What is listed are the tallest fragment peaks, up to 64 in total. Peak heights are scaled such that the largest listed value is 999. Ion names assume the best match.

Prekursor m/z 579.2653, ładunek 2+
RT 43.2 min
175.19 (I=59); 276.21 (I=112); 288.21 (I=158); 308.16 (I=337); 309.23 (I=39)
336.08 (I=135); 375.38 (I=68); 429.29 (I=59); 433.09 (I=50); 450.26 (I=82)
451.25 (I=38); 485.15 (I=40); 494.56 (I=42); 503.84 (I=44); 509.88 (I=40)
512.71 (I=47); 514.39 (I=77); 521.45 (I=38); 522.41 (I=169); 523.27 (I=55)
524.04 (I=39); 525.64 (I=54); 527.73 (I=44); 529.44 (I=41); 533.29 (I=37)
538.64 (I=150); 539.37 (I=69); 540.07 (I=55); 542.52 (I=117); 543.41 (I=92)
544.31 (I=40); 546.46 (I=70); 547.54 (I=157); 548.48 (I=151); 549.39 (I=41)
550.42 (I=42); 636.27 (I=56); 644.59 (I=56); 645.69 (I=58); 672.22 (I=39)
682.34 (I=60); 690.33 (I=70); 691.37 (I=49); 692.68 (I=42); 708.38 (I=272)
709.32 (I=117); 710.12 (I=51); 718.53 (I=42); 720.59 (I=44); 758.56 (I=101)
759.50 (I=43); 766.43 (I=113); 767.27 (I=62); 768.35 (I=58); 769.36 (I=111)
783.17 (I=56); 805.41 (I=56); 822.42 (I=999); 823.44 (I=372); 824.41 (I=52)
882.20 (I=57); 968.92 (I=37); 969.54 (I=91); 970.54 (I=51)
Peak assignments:
| m/z | ion |
|---|---|
| 175.19 | y1 |
| 276.21 | y2 |
| 375.38 | y3 |
| 522.41 | y4 |
| 708.38 | y5 |
| 822.42 | y6 |
| 969.54 | y7 |
| 336.08 | b2 |
| 450.26 | b3 |
| 636.27 | b4 |
| 690.33 | y5-18 |
| 805.41 | y6-17 |
| 308.16 | a2 |
| 523.27 | y4 M+1 |
| 709.32 | y5 M+1 |
| 823.44 | y6 M+1 |
| 970.54 | y7 M+1 |
Top hit: (cam)-MFNWM(ox)VTR
Match probability: 0.85
Other contenders: M(cam)FNWM(ox)VTR (confidence 0.05)
The fragments leave the site open.
Modified residues: carbamidomethylation on the N-terminus and oxidation on M5
Elemental formula: C51H76N14O13S2
Mass error: +0.2 ppm
Cleavages seen: 7 of 7
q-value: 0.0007

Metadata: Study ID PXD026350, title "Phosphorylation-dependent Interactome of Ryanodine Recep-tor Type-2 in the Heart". The origin of the sample is Mus musculus. Conditions of this sample: material: heart ventricle lysate; treatment: IgG isotype control antibody. The protease here was trypsin. MS2 spectra: CID, acquired on LTQ Orbitrap Discovery. Fragment tolerance: 0.5 m/z.